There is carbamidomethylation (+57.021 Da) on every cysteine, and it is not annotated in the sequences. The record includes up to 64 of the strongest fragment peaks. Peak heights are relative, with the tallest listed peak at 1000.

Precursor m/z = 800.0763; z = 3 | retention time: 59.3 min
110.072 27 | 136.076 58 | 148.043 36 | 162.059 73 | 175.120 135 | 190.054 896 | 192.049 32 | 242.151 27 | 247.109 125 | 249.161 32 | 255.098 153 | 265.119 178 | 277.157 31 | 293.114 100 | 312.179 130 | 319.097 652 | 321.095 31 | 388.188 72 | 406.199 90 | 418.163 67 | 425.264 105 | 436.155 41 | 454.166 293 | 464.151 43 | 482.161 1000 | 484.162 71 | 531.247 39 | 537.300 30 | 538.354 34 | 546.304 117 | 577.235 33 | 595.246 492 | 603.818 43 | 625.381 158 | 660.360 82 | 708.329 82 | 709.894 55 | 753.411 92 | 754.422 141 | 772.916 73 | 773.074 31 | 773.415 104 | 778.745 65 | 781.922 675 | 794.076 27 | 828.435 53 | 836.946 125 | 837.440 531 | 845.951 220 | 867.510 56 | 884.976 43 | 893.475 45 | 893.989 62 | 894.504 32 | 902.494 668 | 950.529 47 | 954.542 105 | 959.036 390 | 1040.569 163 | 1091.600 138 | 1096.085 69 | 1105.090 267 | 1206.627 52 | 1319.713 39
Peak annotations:
110.072,imm H
136.076,imm Y
162.059,a1
175.120,y1
190.054,b1
242.151,internal LQ
249.161,internal YL-CO
255.098,b2-CH4SO
265.119,internal EY-CO
277.157,internal YL
293.114,internal EY
312.179,y2
319.097,b2
388.188,internal EYL-H2O
406.199,internal EYL
418.163,b3-CH4SO
425.264,y3
454.166,a3
464.151,b3-H2O
482.161,b3
531.247,b4-CH4SO
537.300,y9-H2O++
538.354,y4
546.304,y9++
577.235,b4-H2O
595.246,b4
603.818,y10++
625.381,y5
660.360,y11++
708.329,b5
709.894,y12++
753.411,y13++
754.422,y6
772.916,y14-H2O++
773.415,y14-NH3++
778.745,precursor-CH4SO+++
781.922,y14++
794.076,precursor-H2O+++
836.946,y15-H2O++
837.440,y15-NH3++
845.951,y15++
867.510,y7
893.989,y16-NH3++
902.494,y16++
950.529,y17-NH3++
954.542,y8
959.036,y17++
1040.569,y18++
1091.600,y9
1096.085,y19-H2O++
1105.090,y19++
1206.627,y10
1319.713,y11
ID: [Acetyl]-M[Oxidation]EYLLQGSVLDHSLESLIHR (prob. 0.99)
Formula: C105H168N28O34S; Error: +3.0 ppm; Explained intensity: 95%; Bond coverage: 19 of 19; Protein: Mediator of RNA polymerase II transcription subunit 18 (MED18, Q9BUE0); Position in protein: 19-38; Organism: Homo sapiens; Observed mass: 2397.207 Da; Residues whose order the peaks leave open: none

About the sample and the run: Origin (species): Homo sapiens. The data were collected using HCD fragmentation.